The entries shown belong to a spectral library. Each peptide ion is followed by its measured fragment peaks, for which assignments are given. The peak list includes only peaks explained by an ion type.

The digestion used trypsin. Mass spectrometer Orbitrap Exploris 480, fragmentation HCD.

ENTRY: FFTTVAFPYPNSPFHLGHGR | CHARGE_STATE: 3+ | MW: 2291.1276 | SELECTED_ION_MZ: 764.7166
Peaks
120.081; 1.00 imm F
136.076; 0.26 imm Y
175.120; 0.22 y1
232.141; 0.05 y2
267.149; 0.31 a2
272.160; 0.06 internal TVA
295.144; 0.18 b2
299.135; 0.08 internal PNS
314.149; 0.06 internal SPF-H2O
316.166; 0.05 internal AFP
332.160; 0.05 internal SPF
378.182; 0.05 b3-H2O
426.221; 0.12 y4
479.228; 0.08 b4-H2O
504.260; 0.05 y9++
539.305; 0.08 y5
600.805; 0.05 y11-H2O++
601.299; 0.09 y11-NH3++
609.810; 0.57 y11++
676.366; 0.09 y6
691.344; 0.11 y12++
739.869; 0.24 y13++
813.402; 0.15 y14++
920.484; 0.22 y8
925.445; 0.27 b16-NH3++
1007.517; 0.10 y9
1121.564; 0.07 y10
1218.613; 0.48 y11
1381.673; 0.09 y12
1478.728; 0.21 y13
END
Confidence in the match: very strong

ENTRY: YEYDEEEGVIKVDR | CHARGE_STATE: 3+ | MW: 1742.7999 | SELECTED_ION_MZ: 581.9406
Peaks
136.076; 1.00 imm Y
175.119; 0.19 y1
265.118; 0.41 a2
272.134; 0.03 y2-H2O
275.103; 0.02 b2-H2O
290.147; 0.04 y2
293.114; 0.16 b2
374.118; 0.03 internal DEE
389.216; 0.05 y3
390.130; 0.02 internal EYD-H2O
393.743; 0.03 y7++
408.139; 0.03 internal EYD
458.265; 0.04 y8++
517.312; 0.12 y4
522.785; 0.05 y9++
578.302; 0.06 y10-H2O++
587.308; 0.08 y10++
630.390; 0.16 y5
636.318; 0.02 y11-NH3++
644.823; 0.12 y11++
726.354; 0.10 y12++
729.466; 0.04 y6
781.873; 0.02 y13-H2O++
786.482; 0.18 y7
790.876; 0.04 y13++
915.528; 0.13 y8
1044.555; 0.09 y9
1173.600; 0.05 y10
1288.637; 0.05 y11
END
Confidence in the match: very strong

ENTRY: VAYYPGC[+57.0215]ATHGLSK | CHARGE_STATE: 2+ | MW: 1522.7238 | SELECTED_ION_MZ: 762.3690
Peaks
129.102; 0.02 y1-H2O
130.086; 0.01 y1-NH3
136.076; 0.88 imm Y
143.118; 0.08 a2
147.113; 0.02 y1
155.081; 0.01 internal PG
171.113; 0.17 b2
207.113; 0.02 internal AY-CO
234.145; 0.05 y2
235.108; 0.03 internal AY
299.139; 0.17 internal YY-CO
315.112; 0.02 internal PGC[+57.0215]
327.134; 0.03 internal YY
334.176; 0.36 b3
386.149; 0.01 internal PGC[+57.0215]A
398.171; 0.02 internal AYY
404.250; 0.04 y4
465.725; 0.02 y9++
497.239; 0.01 b4
505.247; 0.02 y10-H2O++
514.252; 0.36 y10++
541.309; 0.08 y5
595.784; 0.11 y11++
624.253; 0.07 internal PGC[+57.0215]ATH
642.357; 0.05 y6
713.394; 0.04 y7
873.423; 0.04 y8
912.437; 0.01 y9-H2O
930.445; 0.13 y9
1009.487; 0.07 y10-H2O
1027.497; 1.00 y10
1172.547; 0.01 y11-H2O
1190.562; 0.11 y11
1353.626; 0.05 y12
1424.671; 0.01 y13
END
Confidence in the match: very strong

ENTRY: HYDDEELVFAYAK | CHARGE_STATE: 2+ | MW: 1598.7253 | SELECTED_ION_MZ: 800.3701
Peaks
120.081; 0.80 imm F
129.102; 0.42 y1-H2O
130.086; 0.28 y1-NH3
136.076; 0.91 imm Y
147.113; 0.54 y1
191.118; 0.04 internal FA-CO
200.139; 0.12 y2-H2O
201.122; 0.03 y2-NH3
207.113; 0.09 internal AY-CO
218.150; 0.61 y2
219.113; 0.07 internal FA
235.107; 0.08 internal AY
245.077; 0.06 internal DE
247.143; 0.04 internal VF
273.134; 0.98 a2
301.129; 0.86 b2
318.181; 0.04 internal VFA
360.102; 0.03 internal DDE
372.175; 0.03 internal EEL
374.120; 0.05 internal DEE
381.213; 0.46 y3
394.126; 0.03 internal YDD
398.145; 0.14 b3-H2O
416.156; 0.11 b3
451.679; 0.17 b7++
452.250; 0.34 y4
487.203; 0.06 internal DEEL
489.146; 0.12 internal DDEE
501.213; 0.31 b8++
531.182; 0.18 b4
574.748; 0.11 b9++
599.318; 0.45 y5
610.265; 0.04 b10++
632.230; 0.04 a5
660.226; 0.13 b5
698.387; 0.15 y6
761.272; 0.05 a6
771.257; 0.06 b6-H2O
789.268; 0.51 b6
791.367; 0.08 precursor-H2O++
811.471; 0.11 y7
874.356; 0.14 a7
884.339; 0.08 b7-H2O
902.352; 0.88 b7
940.514; 0.08 y8
973.422; 0.11 a8
983.408; 0.12 b8-H2O
1001.420; 1.00 b8
1069.557; 0.10 y9
1130.480; 0.04 b9-H2O
1148.489; 0.30 b9
1184.579; 0.11 y10
1191.526; 0.05 a10
1219.526; 0.47 b10
1282.573; 0.03 y11-NH3
1299.608; 0.55 y11
1382.596; 0.10 b11
1453.626; 0.05 b12
1462.674; 0.40 y12
END
Confidence in the match: very strong